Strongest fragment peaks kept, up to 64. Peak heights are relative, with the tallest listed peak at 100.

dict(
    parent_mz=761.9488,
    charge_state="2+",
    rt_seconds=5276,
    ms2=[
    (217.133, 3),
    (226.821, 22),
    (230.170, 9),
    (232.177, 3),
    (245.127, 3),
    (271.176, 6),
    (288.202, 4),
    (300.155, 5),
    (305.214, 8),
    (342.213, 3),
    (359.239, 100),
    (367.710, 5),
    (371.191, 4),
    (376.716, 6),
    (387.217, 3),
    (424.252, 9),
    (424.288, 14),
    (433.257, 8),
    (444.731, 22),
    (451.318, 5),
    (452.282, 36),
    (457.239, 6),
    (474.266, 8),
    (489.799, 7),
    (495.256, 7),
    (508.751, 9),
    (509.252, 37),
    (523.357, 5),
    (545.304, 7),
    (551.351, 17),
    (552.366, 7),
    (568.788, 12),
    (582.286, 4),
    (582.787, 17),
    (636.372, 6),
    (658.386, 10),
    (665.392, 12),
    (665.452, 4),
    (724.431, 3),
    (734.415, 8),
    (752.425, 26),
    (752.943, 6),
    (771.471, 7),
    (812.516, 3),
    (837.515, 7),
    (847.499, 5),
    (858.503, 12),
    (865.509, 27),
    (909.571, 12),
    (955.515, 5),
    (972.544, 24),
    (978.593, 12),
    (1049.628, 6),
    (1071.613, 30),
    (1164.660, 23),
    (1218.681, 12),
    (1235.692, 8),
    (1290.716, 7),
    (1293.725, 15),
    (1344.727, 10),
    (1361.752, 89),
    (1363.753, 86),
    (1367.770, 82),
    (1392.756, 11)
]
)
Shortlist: {"(tmtpro)-FVNSILADAIR": 0.99}
Modified residues: a TMTpro tag on the N-terminus; Molecular formula: C63[13C]7H116N16[15N]2O19; Monoisotopic mass: 1521.8840 Da; Mass error: -0.6 ppm; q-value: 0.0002; Protein: Type IV pilus biogenesis protein PilB (pilB, Q6MMW4); Protein's organism: Bdellovibrio bacteriovorus; Observed mass: 1521.883 Da
Interpreted peaks: {"288.202": "y2+", "359.239": "y3+", "474.266": "y4+", "545.304": "y5+", "658.386": "y6+", "771.471": "y7+", "858.503": "y8+", "972.544": "y9+", "1071.613": "y10+", "452.282": "b1+", "551.351": "b2+", "665.392": "b3+", "752.425": "b4+", "865.509": "b5+", "978.593": "b6+", "1049.628": "b7+", "1164.660": "b8+", "1235.692": "b9+", "271.176": "y2-NH3+", "342.213": "y3-NH3+", "457.239": "y4-NH3+", "955.515": "y9-NH3+", "734.415": "b4-H2O+", "847.499": "b5-H2O+", "424.288": "a1+", "523.357": "a2+", "724.431": "a4+", "837.515": "a5+", "752.943": "prec-H2O++", "300.155": "LAD internal", "371.191": "LADA internal", "305.214": "tag ion"}
Further peaks fit a co-eluting peptide: (tmtpro)-MVTHDEFLVPFLTK(tmtpro), 3+, precursor 762.43. Ions: y1+ 451.318, y2+ 552.366, b3+ 636.372, y3+ 665.452, y4+ 812.516, y5+ 909.571

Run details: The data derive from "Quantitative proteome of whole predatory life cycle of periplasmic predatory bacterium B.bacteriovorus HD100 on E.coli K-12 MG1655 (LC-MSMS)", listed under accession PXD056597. The sample was prepared from Bdellovibrio bacteriovorus HD100. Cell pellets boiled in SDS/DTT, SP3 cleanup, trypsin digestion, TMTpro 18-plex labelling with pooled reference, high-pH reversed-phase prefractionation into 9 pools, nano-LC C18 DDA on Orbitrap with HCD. Experimental condition: strain: HD100 and K-12 MG1655; material: cell pellet; genotype: wild type; medium: Ca/HEPES buffer. Proteins were cut into peptides with trypsin. MS/MS acquired on Orbitrap Fusion Lumos.